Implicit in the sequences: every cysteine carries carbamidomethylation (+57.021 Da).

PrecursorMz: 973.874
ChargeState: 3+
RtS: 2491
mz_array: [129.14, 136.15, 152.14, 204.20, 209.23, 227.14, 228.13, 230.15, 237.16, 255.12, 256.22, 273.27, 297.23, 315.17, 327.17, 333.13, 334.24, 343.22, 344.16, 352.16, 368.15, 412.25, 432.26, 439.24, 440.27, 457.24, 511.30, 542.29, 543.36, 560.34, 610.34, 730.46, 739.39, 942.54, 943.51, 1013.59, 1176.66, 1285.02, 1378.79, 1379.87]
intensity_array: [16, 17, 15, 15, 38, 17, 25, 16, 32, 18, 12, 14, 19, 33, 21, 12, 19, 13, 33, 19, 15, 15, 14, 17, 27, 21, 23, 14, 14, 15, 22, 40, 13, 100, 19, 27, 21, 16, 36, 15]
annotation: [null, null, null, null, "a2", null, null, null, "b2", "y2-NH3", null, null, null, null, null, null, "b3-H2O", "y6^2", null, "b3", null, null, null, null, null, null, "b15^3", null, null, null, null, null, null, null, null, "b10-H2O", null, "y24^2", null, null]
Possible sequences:
1. HVDPAAAIQQGKVESSKDFLIATLKPR 0.60
Measured neutral mass: 2918.600 Da

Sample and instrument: The sample is from Escherichia coli. Overnight Mueller-Hinton II broth cultures pelleted; lysis in deoxycholate buffer with heat and sonication, reduction, alkylation, acetone precipitation, trypsin digestion; nano-LC C18 90-min gradient, Orbitrap Fusion Lumos DDA, HCD with ion trap MS/MS. Conditions of this sample: material: cell pellet; medium: Mueller-Hinton II broth; time: overnight culture. Digestion enzyme: trypsin. MS/MS on Orbitrap Fusion Lumos, fragmentation by HCD. Fragments were measured at unit resolution, so match them within 0.5 m/z.